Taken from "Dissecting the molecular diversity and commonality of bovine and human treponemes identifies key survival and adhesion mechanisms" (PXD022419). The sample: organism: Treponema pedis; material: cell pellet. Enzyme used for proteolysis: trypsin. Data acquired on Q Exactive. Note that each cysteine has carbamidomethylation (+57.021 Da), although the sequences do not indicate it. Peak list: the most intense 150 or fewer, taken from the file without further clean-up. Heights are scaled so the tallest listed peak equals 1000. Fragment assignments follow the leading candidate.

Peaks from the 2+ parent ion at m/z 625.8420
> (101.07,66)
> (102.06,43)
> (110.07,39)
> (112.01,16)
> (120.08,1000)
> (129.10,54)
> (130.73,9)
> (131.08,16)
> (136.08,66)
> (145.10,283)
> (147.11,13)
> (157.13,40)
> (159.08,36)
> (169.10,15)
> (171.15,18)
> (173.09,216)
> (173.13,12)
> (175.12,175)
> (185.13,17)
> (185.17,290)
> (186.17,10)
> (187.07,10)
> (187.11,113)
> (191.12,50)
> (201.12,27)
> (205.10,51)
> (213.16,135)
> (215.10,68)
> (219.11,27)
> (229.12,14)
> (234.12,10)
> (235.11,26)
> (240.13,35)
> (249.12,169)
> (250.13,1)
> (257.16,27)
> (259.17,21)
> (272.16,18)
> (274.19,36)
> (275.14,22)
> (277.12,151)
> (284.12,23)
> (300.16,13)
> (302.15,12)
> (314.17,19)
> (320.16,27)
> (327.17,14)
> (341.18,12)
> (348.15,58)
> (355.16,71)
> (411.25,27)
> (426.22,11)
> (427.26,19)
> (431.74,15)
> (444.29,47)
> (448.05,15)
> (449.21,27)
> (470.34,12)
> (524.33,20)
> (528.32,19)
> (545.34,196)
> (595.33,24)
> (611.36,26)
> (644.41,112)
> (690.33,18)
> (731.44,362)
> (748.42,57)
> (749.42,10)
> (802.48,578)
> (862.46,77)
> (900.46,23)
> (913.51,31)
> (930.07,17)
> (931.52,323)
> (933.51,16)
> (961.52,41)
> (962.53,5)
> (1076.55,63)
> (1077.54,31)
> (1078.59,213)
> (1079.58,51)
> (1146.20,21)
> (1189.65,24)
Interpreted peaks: 175.12 (y(1) +R); 274.19 (y(2) +V); 444.29 (y(4) +GL); 545.34 (y(5) +T); 644.41 (y(6) +V); 731.44 (y(7) +S); 802.48 (y(8) +A); 931.52 (y(9) +E); 1078.59 (y(10) +F); 173.09 (b(2) +TA); 320.16 (b(3) +F); 449.21 (b(4) +E); 1076.55 (b(11)); 257.16 (y(2)-NH3); 427.26 (y(4)-NH3); 528.32 (y(5)-NH3); 913.51 (y(9)-H2O); 302.15 (b(3)-H2O); 145.10 (a(2)); 131.08 (int. AS-CO); 159.08 (int. AS); 169.10 (int. SV-H2O); 173.13 (int. VT-CO); 187.11 (int. SV); 191.12 (int. AF-CO); 201.12 (int. VT); 219.11 (int. AF); 249.12 (int. FE-CO); 272.16 (int. TGL); 277.12 (int. FE); 348.15 (int. AFE); 102.06 (imm. E); 120.08 (imm. F); 250.13 (int. FE-CO 13C)
Putative peptide: TAFEASVTGLVR 99%
Mods: none | Elemental formula: C55H91N15O18 | Matched intensity: 72% | Backbone bonds with an ion: 9 of 11 | Protein: Soluble ligand binding domain-containingprotein (TPE_1069, S5ZTV9) | Precursor neutral mass: 1249.669 Da
Another precursor seems to contribute: IVVDVSALDVNHSLHVR, 3+, precursor 625.02. Ions: 213.16 (b(2)); 411.25 (y(3)); 524.33 (y(4)); 611.36 (y(5)); 748.42 (y(6)); 862.46 (y(7)); 1189.65 (y(10))